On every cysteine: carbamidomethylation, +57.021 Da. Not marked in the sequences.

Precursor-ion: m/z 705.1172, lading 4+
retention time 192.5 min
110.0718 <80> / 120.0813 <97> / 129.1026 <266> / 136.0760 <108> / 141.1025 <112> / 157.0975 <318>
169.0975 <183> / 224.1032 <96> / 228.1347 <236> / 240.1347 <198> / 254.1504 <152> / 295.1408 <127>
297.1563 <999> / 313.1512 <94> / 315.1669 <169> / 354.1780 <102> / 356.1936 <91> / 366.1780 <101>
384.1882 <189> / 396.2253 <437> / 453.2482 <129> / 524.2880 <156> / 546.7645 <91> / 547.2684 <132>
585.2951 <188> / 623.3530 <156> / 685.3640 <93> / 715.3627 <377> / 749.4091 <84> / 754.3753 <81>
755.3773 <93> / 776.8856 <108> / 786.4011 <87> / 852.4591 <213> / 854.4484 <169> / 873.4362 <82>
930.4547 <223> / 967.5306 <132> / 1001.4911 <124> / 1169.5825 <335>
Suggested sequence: (carb)-LASVPAGGAVAVSAAPGSAAPAAGSAPAAAEEK
Match probability: 90%
Modified residues: carbamylation on the N-terminus
Calculated mass: 2816.4305 Da
Error: +3.3 ppm
Matched intensity: 71%
Backbone bonds with an ion: 11 of 32
Protein match: Large ribosomal subunit protein P2 (RPLP2, P05387)
Location: 62-94
Precursor neutral mass: 2816.440 Da
Order taken from the database: V4-A15, P16-A20, P21-A22, P27-A28, A29-K33
Peak identities: a1 = 129.1026, internal PA-CO = 141.1025, b1 = 157.0975, internal PA = 169.0975, b2 = 228.1347, internal AAP = 240.1347, b3-H2O = 297.1563, internal APGS = 313.1512, b3 = 315.1669, internal PAGGA = 354.1780, internal PGSAA = 384.1882, b4-H2O = 396.2253, internal PAGGAV = 453.2482, y5 = 547.2684, y13^2 = 585.2951, y7 = 715.3627, y18^2 = 776.8856, y8 = 786.4011, y9 = 873.4362, y10 = 930.4547, y11 = 1001.4911, y13 = 1169.5825

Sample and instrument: Species of origin: Homo sapiens. Proteolysis was carried out with trypsin. Fragmentation | HCD.